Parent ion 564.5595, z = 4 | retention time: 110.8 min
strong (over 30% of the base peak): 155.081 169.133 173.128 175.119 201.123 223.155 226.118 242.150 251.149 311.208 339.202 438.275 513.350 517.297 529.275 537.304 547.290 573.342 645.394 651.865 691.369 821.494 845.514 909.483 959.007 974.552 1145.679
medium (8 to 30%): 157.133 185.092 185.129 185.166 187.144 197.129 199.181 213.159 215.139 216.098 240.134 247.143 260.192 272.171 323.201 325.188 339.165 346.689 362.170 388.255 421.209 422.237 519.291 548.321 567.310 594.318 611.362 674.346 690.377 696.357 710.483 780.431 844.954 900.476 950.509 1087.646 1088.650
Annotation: y2+ +LK = 260.19, y3+ +Q = 388.26, y4+ +E = 517.30, y5+ +K = 645.39, y5++ = 323.20, y7+ +SI = 845.51, y8+ +E = 974.55, y9+ +I = 1087.65, y11++ +SQ = 651.87, y13++ +EK = 780.43, y14++ +E = 844.95, y15++ +E = 909.48, y16++ +V = 959.01, b2+ +PG = 155.08, b3+ +A = 226.12, b4+ +I = 339.20, b5+ +V = 438.28, b6+ +E = 567.31, b7+ +E = 696.36, y15-H2O++ = 900.48, y16-NH3++ = 950.51, a4+ = 311.21, int. GAI = 242.15, y9+ iso1 = 1088.65
Best hit: PGAIVEEEKSQIESIKEQLK (secure)
Modified residues: none
Molecular formula: C98H167N25O35
Calculated monoisotopic mass: 2254.2056 Da
Precursor error: +1.4 ppm
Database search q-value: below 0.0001
Residues whose order the peaks leave open: P1-G2, E8-K9, S10-Q11, S14-I15, L19-K20

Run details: The sample under study is from Arabidopsis thaliana. Recorded for this sample: material: seedlings; time: 8 days growth, 6 h biotin labelling; medium: liquid medium; extract: streptavidin-purified biotinylated proteins, on-bead trypsin digest. Protease used: trypsin. What were the spectra measured on? Q Exactive Plus.